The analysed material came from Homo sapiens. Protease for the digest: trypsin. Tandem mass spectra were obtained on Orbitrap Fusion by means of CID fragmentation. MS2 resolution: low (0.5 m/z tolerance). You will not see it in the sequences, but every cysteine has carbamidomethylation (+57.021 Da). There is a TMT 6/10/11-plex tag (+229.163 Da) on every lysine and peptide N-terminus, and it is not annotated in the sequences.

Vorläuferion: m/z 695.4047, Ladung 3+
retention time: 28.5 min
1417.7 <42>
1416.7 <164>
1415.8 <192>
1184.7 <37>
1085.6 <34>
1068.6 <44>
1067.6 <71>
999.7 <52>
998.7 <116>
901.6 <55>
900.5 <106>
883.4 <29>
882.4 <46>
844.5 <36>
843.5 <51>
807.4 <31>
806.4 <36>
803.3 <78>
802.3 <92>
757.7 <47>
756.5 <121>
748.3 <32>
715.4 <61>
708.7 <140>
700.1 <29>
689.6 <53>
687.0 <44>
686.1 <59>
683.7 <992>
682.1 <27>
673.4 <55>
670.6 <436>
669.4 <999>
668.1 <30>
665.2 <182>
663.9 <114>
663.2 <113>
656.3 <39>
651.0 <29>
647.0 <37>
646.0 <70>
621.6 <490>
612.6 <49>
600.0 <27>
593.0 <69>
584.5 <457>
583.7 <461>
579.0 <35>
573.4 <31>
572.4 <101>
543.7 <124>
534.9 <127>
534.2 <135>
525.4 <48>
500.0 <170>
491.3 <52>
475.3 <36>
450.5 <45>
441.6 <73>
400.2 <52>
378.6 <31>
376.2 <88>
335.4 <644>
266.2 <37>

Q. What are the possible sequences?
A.
* AVSLDSPVSVGSSPPVK (very high)

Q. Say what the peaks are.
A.
m/z 335.4: y4^2
m/z 376.2: y1
m/z 400.2: b2
m/z 475.3: y2
m/z 500.0: b8^2
m/z 534.2: b9-18^2
m/z 543.7: b9^2 or y9^2
m/z 572.4: y3
m/z 573.4: y3+i
m/z 583.7: b10-18^2
m/z 593.0: b10^2
m/z 621.6: b11^2
m/z 665.2: b12^2
m/z 669.4: y4
m/z 670.6: y4+i
m/z 689.6: prec-18^3
m/z 708.7: b13^2
m/z 715.4: b5
m/z 756.5: y5
m/z 757.7: y5+i
m/z 802.3: b6
m/z 843.5: y6
m/z 900.5: y7
m/z 901.6: y7+i
m/z 998.7: b8
m/z 1067.6: b9-18
m/z 1068.6: b9-18+i
m/z 1085.6: b9
m/z 1184.7: b10
m/z 1415.8: b13
m/z 1416.7: b13+i

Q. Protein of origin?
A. Nuclear receptor coactivator 3 (NCOA3, Q9Y6Q9), residues 855 to 871.

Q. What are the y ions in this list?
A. y1, y2, y3, y4, y5, y6 and y7.

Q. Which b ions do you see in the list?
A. b2, b5, b6, b8, b9, b10, b11, b12 and b13.